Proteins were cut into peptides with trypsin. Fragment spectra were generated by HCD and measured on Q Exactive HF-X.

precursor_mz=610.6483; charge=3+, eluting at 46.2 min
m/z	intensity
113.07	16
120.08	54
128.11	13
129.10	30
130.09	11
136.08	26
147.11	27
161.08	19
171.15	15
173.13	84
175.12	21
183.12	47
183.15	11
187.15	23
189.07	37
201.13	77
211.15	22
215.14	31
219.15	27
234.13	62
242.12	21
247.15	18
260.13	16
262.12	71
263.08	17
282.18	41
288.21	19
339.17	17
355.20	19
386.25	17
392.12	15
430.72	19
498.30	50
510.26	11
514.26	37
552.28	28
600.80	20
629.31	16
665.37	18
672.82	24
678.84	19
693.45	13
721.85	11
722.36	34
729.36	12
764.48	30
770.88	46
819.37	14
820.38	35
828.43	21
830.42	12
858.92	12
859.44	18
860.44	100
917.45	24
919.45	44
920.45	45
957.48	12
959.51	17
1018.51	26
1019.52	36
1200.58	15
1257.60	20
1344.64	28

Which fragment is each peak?
129.10 (y1-18), 130.09 (y1-17), 136.08 (Y immonium), 147.11 (y1), 173.13 (a2), 183.12 (b2-18), 201.13 (b2), 242.12 (internal SGP), 260.13 (internal SAT), 355.20 (b4-18), 600.80 (y9^2), 629.31 (y10^2), 672.82 (y11^2), 729.36 (y12^2), 770.88 (y13-18^2), 830.42 (y6), 858.92 (y15^2), 917.45 (y7), 1200.58 (y9), 1257.60 (y10), 1344.64 (y11)

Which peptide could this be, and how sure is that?
ISATLSGPWSYNDYKK
Chance of being right: 0.99
Could also be: none
Probable second peptide in the scan: M[+15.9949]DEYIFTER, charge 2, m/z 610.28; its peaks: 175.12 (y1), 263.08 (b2), 392.12 (b3), 552.28 (y4), 665.37 (y5), 828.43 (y6), 957.48 (y7)